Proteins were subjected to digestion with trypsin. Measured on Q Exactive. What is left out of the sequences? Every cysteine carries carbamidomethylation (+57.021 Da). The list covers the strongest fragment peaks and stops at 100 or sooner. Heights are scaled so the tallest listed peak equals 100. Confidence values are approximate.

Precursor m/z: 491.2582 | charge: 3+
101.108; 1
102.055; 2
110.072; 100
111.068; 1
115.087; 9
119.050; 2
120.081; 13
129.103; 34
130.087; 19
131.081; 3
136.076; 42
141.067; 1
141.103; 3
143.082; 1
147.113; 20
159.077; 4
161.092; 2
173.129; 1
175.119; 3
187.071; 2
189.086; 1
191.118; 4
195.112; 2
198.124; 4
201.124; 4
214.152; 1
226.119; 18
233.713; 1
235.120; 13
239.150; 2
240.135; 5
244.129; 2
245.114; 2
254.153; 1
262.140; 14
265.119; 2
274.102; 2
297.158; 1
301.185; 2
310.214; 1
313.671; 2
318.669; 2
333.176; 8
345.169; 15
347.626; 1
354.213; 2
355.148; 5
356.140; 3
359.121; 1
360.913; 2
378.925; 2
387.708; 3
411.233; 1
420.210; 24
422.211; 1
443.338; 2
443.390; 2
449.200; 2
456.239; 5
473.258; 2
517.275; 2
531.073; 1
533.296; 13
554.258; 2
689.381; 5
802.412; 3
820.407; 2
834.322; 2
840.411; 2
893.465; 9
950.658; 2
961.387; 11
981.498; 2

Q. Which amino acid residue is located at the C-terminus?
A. K, lysine.

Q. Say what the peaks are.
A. 147.113 y1, 262.140 y2, 333.176 y3, 420.210 y4, 533.296 y5, 689.381 y7, 981.498 y9, 235.120 b2, 840.411 b7, 129.103 y1-H2O, 130.087 y1-NH3, 244.129 y2-H2O, 245.114 y2-NH3, 345.169 b3-H2O, 473.258 b4-H2O, 318.669 b5-H2O++, 131.081 int(SA-CO), 141.067 int(SA-H2O), 159.077 int(SA), 173.129 int(IS-CO), 187.071 int(EG), 198.124 int(PQ-CO), 201.124 int(IS), 226.119 int(PQ), 274.102 int(SAD), 354.213 int(PQK), 517.275 int(PQKY), 101.108 imm K, 102.055 imm E, 110.072 imm H, 136.076 imm Y

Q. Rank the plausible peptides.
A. HPQKYEGVISADK - firm, 99%

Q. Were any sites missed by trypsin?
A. 1, C-terminal to K4.